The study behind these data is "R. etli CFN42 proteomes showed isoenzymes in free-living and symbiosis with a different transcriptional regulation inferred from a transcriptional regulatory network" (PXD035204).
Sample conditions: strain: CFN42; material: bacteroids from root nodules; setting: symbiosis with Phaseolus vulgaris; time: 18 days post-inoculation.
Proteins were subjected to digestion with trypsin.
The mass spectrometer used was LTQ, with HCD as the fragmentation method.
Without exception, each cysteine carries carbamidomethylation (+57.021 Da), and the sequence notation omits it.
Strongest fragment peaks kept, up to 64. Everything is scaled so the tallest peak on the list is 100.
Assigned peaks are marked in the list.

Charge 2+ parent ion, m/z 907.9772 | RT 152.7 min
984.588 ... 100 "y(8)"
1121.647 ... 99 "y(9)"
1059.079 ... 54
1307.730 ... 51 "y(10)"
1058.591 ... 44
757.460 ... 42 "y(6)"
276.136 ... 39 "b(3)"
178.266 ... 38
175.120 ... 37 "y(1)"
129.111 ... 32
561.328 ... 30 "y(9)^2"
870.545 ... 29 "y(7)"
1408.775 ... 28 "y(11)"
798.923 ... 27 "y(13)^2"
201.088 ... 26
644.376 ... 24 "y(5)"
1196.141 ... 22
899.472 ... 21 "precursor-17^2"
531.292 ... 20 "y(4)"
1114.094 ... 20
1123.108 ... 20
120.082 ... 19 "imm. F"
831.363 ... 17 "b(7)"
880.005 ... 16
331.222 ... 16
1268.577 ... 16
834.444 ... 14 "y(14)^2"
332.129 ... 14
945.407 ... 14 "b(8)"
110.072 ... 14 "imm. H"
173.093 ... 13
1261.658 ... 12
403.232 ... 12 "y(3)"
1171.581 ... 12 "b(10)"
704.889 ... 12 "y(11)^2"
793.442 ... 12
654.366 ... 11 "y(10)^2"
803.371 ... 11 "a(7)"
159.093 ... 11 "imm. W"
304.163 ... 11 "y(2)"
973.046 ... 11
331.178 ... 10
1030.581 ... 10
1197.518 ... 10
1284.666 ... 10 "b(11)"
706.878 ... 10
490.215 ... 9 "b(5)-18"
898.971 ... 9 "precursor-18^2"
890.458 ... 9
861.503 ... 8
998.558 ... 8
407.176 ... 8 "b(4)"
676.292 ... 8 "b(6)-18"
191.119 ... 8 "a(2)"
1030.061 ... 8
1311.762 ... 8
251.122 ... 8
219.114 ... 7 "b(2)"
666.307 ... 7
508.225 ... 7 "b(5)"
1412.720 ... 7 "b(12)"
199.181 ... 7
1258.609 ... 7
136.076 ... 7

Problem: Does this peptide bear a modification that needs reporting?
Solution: No, none.

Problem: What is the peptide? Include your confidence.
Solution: FAGMTWHNILLQVER 99%

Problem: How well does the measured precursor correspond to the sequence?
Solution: The mass error is +5.6 ppm, as the calculated m/z is 907.9722.

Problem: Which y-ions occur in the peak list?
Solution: y1, y2, y3, y4, y5, y6, y7, y8, y9, y10, y11, y13 and y14.

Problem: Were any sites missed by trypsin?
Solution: Zero.